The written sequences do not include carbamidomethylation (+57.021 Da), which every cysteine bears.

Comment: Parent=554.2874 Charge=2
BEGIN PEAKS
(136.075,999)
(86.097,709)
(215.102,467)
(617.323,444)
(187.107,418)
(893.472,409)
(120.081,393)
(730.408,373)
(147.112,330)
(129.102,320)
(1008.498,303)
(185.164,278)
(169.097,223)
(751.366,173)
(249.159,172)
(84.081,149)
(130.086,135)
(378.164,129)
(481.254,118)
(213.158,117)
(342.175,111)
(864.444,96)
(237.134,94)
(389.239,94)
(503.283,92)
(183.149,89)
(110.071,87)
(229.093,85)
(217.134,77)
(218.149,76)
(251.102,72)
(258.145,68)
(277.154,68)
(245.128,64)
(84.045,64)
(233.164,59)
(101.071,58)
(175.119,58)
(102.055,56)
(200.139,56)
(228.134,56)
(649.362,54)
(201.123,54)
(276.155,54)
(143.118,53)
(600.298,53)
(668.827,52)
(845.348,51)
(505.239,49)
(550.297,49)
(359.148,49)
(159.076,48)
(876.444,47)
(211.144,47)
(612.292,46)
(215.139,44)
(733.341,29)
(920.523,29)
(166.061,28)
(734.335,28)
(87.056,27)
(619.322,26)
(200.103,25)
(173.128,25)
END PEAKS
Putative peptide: VDYLNNLEK [99%]
Modifications: none
Intensity explained: 69%
Protein match: Tripeptidyl-peptidase 2 (100122357, A0A7M7IQV3)
Measured neutral mass: 1106.560 Da
Order not shown by the fragments: none
Matched peaks:
mz,ion
147.112,y1+
276.155,y2+
389.239,y3+
503.283,y4+
617.323,y5+
730.408,y6+
893.472,y7+
1008.498,y8+
215.102,b2+
378.164,b3+
129.102,y1-H2O+
130.086,y1-NH3+
258.145,y2-H2O+
600.298,y5-NH3+
876.444,y7-NH3+
187.107,a2+
200.139,int. LN-CO
228.134,int. LN
229.093,int. NN
249.159,int. YL-CO
277.154,int. YL
342.175,int. LNN
505.239,int. YLNN
84.045,imm. E-H2O
84.081,imm. K-NH3
86.097,imm. L/I
87.056,imm. N
102.055,imm. E
136.075,imm. Y

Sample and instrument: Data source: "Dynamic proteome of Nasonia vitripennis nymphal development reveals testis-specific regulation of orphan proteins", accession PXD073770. The sample analysed here came from Nasonia vitripennis. The digest was prepared with trypsin. Acquisition instrument: Q Exactive HF.